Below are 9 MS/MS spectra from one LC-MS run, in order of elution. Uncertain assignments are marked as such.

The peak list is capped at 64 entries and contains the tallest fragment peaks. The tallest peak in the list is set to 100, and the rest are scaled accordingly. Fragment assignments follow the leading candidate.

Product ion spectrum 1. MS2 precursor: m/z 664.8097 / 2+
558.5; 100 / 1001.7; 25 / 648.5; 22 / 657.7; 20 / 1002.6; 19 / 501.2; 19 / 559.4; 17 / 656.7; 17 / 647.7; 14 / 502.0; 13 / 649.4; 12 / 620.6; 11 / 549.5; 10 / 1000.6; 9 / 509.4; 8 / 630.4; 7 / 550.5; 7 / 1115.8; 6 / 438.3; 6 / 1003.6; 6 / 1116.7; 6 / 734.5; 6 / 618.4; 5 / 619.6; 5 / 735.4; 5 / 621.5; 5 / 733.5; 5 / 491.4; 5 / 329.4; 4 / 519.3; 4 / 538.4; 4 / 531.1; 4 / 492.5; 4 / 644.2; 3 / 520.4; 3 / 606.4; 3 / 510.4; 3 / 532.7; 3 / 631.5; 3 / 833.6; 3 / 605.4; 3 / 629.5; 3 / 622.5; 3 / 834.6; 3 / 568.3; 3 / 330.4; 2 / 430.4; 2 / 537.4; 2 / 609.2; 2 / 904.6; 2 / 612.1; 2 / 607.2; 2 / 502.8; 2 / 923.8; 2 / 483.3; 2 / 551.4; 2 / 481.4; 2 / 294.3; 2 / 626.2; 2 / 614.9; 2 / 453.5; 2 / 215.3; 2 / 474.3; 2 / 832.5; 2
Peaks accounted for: y4 (618.4), y8 (1000.6), y8^2 (501.2), b3 +TIN (329.4), precursor-17^2 (656.7)
Putative peptide: TINPAVDHC[+71.0371]C[+57.0215]K
Estimated probability: 0.35
Alternatives: another sequence or form 0.65

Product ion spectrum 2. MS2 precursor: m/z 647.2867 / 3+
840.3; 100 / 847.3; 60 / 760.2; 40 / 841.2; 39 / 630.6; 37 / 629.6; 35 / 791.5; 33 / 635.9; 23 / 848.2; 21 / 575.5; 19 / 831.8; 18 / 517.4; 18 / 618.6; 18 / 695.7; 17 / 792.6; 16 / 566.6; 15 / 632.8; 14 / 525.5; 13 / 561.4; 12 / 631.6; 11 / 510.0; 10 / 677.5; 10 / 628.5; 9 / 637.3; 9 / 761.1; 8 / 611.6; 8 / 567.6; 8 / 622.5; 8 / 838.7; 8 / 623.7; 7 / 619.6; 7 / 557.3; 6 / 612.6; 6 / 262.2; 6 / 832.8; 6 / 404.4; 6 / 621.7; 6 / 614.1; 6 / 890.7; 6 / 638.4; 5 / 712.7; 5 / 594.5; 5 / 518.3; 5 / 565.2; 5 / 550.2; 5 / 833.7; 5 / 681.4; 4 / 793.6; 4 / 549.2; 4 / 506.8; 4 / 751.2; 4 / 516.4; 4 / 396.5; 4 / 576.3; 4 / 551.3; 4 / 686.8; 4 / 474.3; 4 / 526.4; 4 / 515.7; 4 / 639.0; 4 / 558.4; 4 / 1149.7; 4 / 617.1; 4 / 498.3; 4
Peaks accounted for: y3 +QTR (404.4), y4 +L (517.4), y5 +C[+57.0215] (677.5), y6 +N (791.5), y7 +V (890.7), y8^2 +K (510.0), y10^2 +QN (630.6), y11^2 +E (695.7), y12^2 +E (760.2), y13^2 +C[+57.0215] (840.3), y14^3 +C[+71.0371] (618.6), b2 +SC[+71.0371] (262.2), b9 (1149.7), b9^2 (575.5), b11^2 +NC[+57.0215] (712.7), y4 isotope (518.3), y6 isotope (792.6)
Putative peptide: SC[+71.0371]C[+57.0215]EEQNKVNC[+57.0215]LQTR
Estimated probability: 0.75
Alternatives: another sequence or form 0.25

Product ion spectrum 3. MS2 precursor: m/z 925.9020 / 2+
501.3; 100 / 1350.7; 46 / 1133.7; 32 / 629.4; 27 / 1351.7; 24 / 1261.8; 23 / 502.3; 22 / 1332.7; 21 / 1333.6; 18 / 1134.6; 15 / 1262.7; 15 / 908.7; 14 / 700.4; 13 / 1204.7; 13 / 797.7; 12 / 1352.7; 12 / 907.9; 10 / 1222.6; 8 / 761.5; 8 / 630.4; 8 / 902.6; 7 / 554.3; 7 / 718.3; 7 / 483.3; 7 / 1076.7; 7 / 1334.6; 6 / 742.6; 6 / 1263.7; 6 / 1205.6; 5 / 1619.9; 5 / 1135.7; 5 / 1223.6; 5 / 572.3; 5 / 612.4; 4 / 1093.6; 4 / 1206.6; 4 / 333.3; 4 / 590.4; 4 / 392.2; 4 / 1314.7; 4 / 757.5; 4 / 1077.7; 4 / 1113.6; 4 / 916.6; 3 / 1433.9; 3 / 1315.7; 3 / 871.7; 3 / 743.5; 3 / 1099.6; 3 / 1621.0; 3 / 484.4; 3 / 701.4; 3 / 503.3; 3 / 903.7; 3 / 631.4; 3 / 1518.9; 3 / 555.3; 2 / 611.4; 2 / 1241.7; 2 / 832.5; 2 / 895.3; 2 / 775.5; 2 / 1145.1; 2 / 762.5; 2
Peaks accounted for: y3 +TGR (333.3), y7 (742.6), y8 +C[+57.0215] (902.6), y9 +C[+71.0371] (1076.7), y10 +G (1133.7), y11 +A (1204.7), y12 +G (1261.8), y14 +TA (1433.9), y15^2 +C[+57.0215] (797.7), b5 (590.4), b7 +GA (718.3), b8 +G (775.5), b11 +C[+71.0371]C[+57.0215]L (1222.6), b12 +Q (1350.7), b14 +PA (1518.9), b15 +T (1619.9), y5-18 (483.3), y6-18 (611.4), y6-17 (612.4), y13-18 (1314.7), b5-18 (572.3), b7-18 (700.4), b8-18 (757.5), y5 or b4-18 (501.3), b6-18 or y6 (629.4), y13 or b12-18 (1332.7), y7 isotope (743.5), y8 isotope (903.7), y9 isotope (1077.7), y10 isotope (1134.6), b11 isotope (1223.6), y12 isotope (1262.7), b12 isotope (1351.7), b15 isotope (1621.0)
Putative peptide: EQC[+57.0215]TAGAGC[+71.0371]C[+57.0215]LQPATGR
Estimated probability: 0.90
Alternatives: none in contention

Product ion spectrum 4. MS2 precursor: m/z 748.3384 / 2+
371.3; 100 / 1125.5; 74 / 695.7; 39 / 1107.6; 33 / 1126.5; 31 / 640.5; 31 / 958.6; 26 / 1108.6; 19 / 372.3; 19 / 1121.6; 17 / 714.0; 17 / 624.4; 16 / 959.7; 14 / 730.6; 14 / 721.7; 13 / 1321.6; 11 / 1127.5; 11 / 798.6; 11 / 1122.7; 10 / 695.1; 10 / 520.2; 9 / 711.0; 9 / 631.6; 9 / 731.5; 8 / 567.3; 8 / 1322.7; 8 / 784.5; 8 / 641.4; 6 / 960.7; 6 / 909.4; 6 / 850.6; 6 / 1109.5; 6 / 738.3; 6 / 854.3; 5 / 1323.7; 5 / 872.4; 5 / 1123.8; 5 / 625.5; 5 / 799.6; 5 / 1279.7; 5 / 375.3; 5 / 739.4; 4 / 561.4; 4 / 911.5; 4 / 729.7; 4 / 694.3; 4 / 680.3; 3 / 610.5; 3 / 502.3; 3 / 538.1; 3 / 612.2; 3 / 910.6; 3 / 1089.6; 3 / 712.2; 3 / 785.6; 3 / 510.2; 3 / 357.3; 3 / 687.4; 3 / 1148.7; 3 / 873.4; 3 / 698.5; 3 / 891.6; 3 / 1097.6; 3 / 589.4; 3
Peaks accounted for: y3 +PVR (371.3), y5 +PV (567.3), y6 +G (624.4), y7 +C[+71.0371] (798.6), y8 +C[+57.0215] (958.6), y9 +Y (1121.6), y9^2 (561.4), y11 +GT (1279.7), y11^2 (640.5), b4 (375.3), b7 +YC[+57.0215]C[+71.0371] (872.4), b10 +GPV (1125.5), b12 +PV (1321.6), b4-18 (357.3), b5-18 (520.2), b6-18 (680.3), b7-18 (854.3), b10-18 (1107.6), a5 (510.2), a10 (1097.6), y3 isotope (372.3), y6 isotope (625.5), y7 isotope (799.6), b7 isotope (873.4), y8 isotope (959.7), b10-18 isotope (1108.6), y9 isotope (1122.7), b10 isotope (1126.5), b12 isotope (1322.7)
Putative peptide: SEGTYC[+57.0215]C[+71.0371]GPVPVR
Estimated probability: 0.90
Alternatives: none in contention

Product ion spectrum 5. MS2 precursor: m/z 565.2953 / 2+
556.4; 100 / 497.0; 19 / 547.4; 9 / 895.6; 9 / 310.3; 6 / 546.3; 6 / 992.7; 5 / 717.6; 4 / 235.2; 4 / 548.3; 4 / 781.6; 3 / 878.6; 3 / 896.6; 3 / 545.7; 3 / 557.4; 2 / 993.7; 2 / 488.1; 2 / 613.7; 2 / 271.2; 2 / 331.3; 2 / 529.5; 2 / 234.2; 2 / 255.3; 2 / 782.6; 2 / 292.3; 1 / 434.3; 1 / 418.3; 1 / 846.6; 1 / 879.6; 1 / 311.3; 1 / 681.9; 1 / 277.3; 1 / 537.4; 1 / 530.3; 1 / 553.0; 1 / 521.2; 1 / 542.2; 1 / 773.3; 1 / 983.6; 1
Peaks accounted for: y3 +C[+71.0371]LK (434.3), y4 +I (547.4), y6 +SF (781.6), y7 +N (895.6), y8 +P (992.7), y8^2 (497.0), b2 +HP (235.2), b8 (983.6), y7-17 (878.6), precursor-18^2 (556.4), y4 isotope (548.3), y6 isotope (782.6), y7-17 isotope (879.6), y7 isotope (896.6), y8 isotope (993.7)
Putative peptide: HPNSFIC[+71.0371]LK
Estimated probability: 0.65
Alternatives: another sequence or form 0.35

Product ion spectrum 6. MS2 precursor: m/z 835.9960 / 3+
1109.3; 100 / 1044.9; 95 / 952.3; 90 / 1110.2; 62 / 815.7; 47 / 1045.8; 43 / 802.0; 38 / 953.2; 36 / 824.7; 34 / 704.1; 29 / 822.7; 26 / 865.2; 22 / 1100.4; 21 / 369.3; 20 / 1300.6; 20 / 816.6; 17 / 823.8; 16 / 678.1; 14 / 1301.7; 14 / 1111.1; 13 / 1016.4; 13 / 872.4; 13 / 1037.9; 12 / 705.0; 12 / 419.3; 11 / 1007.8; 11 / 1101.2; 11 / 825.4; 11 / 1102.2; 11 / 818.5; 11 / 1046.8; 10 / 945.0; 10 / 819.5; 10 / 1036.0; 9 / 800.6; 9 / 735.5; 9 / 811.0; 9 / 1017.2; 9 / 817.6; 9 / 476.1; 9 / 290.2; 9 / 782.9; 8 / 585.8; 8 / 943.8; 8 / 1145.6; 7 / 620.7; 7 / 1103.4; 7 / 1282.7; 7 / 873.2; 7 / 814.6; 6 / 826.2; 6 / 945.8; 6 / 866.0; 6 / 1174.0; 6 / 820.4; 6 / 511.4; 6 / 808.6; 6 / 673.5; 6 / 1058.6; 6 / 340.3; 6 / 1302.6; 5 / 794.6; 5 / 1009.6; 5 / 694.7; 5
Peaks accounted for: y5^2 (340.3), y9^2 (511.4), y12^2 +EGF (678.1), y13^2 +D (735.5), y14^2 +C[+57.0215] (815.7), y15^2 +V (865.2), y16^2 +C[+71.0371] (952.3), y17^2 +Q (1016.4), y18^2 +G (1044.9), y19^2 +E (1109.3), y20^3 +E (782.9), b2 +C[+57.0215]E (290.2), b3 +E (419.3), b4 +G (476.1), b18^2 (1037.9)
Putative peptide: C[+57.0215]EEGQC[+71.0371]VC[+57.0215]DEGFAGVDC[+57.0215]SEKR
Estimated probability: 0.90
Alternatives: none in contention

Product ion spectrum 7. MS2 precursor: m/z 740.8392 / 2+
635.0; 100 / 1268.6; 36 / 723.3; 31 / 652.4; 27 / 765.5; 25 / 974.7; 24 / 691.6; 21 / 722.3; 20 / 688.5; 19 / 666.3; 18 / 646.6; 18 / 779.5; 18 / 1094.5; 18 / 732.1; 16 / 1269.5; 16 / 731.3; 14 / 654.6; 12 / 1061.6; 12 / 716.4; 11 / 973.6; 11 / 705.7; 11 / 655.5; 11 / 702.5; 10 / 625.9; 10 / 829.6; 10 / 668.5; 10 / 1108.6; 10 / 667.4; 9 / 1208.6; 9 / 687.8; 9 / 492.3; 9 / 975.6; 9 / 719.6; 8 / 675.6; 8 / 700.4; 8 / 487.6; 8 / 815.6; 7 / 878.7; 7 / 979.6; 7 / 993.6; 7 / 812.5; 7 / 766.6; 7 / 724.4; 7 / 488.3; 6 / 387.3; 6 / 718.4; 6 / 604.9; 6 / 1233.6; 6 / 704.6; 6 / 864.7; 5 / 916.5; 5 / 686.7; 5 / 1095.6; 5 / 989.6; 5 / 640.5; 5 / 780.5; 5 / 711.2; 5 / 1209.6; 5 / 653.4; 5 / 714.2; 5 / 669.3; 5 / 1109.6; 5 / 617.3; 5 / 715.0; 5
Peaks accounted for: y4 (492.3), y5 +C[+57.0215] (652.4), y6 +I (765.5), y8 +DV (979.6), y9 +D (1094.5), y10 +C[+71.0371] (1268.6), y10^2 (635.0), y11^2 +L (691.6), b3 +VLC[+71.0371] (387.3), b5 +DD (617.3), b6 +V (716.4), b7 +I (829.6), b8 +C[+57.0215] (989.6), b10 +DE (1233.6), y10-18^2 (625.9), precursor-18^2 (732.1), y5 isotope (653.4), y6 isotope (766.6), y9 isotope (1095.6), y10 isotope (1269.5)
Putative peptide: VLC[+71.0371]DDVIC[+57.0215]DETK
Estimated probability: 0.90
Alternatives: none in contention

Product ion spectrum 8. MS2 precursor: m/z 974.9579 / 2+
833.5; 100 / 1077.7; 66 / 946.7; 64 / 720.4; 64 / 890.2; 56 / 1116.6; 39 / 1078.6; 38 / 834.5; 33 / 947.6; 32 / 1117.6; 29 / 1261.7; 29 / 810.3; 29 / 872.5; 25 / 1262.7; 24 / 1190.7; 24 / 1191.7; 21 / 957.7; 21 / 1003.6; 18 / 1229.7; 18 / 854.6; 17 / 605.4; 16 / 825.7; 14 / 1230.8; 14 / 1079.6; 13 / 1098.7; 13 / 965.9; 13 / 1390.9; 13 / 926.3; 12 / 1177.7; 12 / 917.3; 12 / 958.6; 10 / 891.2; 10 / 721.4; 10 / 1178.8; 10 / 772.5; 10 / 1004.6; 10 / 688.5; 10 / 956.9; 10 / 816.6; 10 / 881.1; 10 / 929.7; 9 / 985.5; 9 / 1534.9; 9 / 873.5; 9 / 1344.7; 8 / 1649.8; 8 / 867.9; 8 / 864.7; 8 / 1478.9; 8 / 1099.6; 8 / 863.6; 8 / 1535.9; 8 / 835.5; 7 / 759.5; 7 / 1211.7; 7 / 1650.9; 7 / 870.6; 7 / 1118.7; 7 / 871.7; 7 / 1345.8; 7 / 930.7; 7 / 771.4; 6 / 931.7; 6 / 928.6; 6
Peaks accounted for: y5 (605.4), y6 +D (720.4), y7 +L (833.5), y8 +I (946.7), y9 +M (1077.7), y10 +L (1190.7), y11 +A (1261.7), y12 +E (1390.9), y14 +GS (1534.9), y15 +N[+0.9840] (1649.8), y15^2 (825.7), y16^2 +E (890.2), b7 (688.5), b9 +AL (872.5), b10 +M (1003.6), b11 +I (1116.6), b12 +L (1229.7), b13 +D (1344.7), y8-18 (928.6), b10-18 (985.5), b11-18 (1098.7), b12-18 (1211.7), y15-18^2 or y7-17 (816.6), precursor-18^2 (965.9), y6 isotope (721.4), y7 isotope (834.5), b9 isotope (873.5), y8 isotope (947.6), b10 isotope (1004.6), y9 isotope (1078.6), b11 isotope (1117.6), y10 isotope (1191.7), b12 isotope (1230.8), y11 isotope (1262.7), b13 isotope (1345.8), y14 isotope (1535.9), y15 isotope (1650.9)
Putative peptide: AVEN[+0.9840]GSEALMILDDQTNK
Estimated probability: 0.90
Alternatives: none in contention

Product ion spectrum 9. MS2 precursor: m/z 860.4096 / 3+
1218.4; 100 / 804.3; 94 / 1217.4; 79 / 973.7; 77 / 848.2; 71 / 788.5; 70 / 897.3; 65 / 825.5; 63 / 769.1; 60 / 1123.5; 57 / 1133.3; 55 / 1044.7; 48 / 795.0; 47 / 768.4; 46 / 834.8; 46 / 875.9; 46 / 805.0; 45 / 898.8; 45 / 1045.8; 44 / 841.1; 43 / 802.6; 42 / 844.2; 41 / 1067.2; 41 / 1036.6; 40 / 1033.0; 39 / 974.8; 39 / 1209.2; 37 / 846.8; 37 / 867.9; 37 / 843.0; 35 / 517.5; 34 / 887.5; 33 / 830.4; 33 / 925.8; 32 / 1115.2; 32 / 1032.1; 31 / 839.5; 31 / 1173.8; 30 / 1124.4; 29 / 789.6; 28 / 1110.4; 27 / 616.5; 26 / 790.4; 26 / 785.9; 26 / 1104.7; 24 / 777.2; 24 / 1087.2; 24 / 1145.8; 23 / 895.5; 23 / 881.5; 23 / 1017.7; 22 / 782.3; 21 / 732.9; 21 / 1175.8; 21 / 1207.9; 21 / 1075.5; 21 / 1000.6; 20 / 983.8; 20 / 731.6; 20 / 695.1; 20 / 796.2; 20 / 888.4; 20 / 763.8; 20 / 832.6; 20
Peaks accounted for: nothing assigned
Putative peptide: unidentified

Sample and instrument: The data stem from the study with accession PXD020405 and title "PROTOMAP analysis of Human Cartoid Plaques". Species of origin: Homo sapiens. Sample conditions: material: carotid atherosclerotic plaque tissue; clinical group: carotid atherosclerosis; method: SDS-PAGE in-gel tryptic digest, label-free LC-MS/MS; fraction: gel band 6. Digestion enzyme: trypsin. MS/MS fragmentation: CID. Low-resolution MS/MS; allow 0.5 m/z on fragment masses.